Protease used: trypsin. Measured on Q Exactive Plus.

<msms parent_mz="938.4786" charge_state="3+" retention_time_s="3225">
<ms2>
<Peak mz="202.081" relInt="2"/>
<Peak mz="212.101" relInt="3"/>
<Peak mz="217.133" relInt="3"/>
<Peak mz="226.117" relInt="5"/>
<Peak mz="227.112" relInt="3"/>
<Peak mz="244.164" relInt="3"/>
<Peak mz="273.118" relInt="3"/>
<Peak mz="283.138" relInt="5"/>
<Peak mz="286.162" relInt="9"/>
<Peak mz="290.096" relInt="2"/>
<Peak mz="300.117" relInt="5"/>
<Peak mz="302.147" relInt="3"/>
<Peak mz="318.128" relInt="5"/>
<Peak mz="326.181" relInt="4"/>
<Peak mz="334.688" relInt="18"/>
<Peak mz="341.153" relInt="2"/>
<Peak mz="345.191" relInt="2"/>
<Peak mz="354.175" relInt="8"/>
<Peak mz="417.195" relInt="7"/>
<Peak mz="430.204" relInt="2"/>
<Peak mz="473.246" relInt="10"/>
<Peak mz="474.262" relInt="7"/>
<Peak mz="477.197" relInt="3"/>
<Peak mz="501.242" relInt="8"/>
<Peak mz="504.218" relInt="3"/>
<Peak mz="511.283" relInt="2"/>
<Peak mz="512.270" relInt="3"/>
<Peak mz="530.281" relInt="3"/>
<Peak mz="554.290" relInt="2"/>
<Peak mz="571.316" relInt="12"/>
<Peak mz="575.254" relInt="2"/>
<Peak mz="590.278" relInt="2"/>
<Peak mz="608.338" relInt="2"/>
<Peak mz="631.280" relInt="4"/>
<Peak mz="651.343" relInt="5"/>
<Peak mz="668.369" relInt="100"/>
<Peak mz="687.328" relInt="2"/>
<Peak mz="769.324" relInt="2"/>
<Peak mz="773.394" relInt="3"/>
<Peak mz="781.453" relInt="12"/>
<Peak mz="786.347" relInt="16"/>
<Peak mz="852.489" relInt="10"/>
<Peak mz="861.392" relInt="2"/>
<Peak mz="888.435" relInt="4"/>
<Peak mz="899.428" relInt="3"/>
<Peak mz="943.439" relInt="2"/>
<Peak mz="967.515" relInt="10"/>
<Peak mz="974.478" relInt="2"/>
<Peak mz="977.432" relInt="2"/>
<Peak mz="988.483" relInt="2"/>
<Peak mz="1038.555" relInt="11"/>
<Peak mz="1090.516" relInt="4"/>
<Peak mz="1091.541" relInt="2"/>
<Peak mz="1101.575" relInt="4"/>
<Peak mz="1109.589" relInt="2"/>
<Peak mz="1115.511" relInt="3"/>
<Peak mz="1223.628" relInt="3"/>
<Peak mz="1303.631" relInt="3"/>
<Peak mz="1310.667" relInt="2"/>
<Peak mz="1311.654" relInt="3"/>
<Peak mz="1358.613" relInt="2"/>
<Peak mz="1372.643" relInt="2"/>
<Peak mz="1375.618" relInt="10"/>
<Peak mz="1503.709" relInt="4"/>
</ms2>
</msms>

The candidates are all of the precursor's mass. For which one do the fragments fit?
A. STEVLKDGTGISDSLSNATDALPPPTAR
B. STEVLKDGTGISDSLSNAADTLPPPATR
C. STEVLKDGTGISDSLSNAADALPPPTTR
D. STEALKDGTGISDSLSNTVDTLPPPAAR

Choice C (STEVLKDGTGISDSLSNAADALPPPTTR). The counts of b and y ions that match are 12 for A, 14 for B, 20 for C and 1 for D.

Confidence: confident
Peak assignments: int SN (202.081), int SNA (273.118), y5++ (286.162), int SDS (290.096), b3-H2O (300.117), b3 (318.128), y6++ (334.688), b4 (417.195), y4 (474.262), b5-H2O (512.270), b5 (530.281), y5-NH3 (554.290), y5 (571.316), y6-NH3 (651.343), y6 (668.369), b14-NH3++ (687.328), b7 (773.394), y7 (781.453), y8 (852.489), b18++ (888.435), y9 (967.515), b10 (988.483), y10 (1038.555), b11 (1101.575), y11 (1109.589), y12 (1223.628), b13 (1303.631), y13 (1310.667), b14-H2O (1372.643)